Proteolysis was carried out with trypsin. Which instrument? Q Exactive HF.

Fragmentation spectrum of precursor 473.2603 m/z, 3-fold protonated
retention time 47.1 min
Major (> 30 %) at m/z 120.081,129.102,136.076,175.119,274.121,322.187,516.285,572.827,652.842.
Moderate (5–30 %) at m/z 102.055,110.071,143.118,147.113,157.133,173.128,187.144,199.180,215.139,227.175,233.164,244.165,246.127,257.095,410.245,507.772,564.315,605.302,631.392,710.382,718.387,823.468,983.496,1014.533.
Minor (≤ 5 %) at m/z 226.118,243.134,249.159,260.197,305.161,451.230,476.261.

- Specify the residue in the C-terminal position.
  R, that is, arginine.

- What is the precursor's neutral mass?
  The m/z less the proton mass (1.00728), all multiplied by 3, is 1416.759 Da.

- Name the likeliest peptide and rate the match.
  LC[+57.0215]VPDRILQ[+0.9840]FR 99%

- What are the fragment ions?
  y1 +R 175.119, y2 +F 322.187, y3 +Q[+0.9840] 451.230, y3++ 226.118, y4 +L 564.315, y9++ 572.827, y10++ +C[+57.0215] 652.842, b2 +LC[+57.0215] 274.121, y2-NH3 305.161, a2 246.127, int. IL-CO 199.180, int. LQ[+0.9840]-CO 215.139, int. IL 227.175, int. LQ[+0.9840] 243.134, imm. F 120.081

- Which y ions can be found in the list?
  y1, y2, y3, y4, y9 and y10.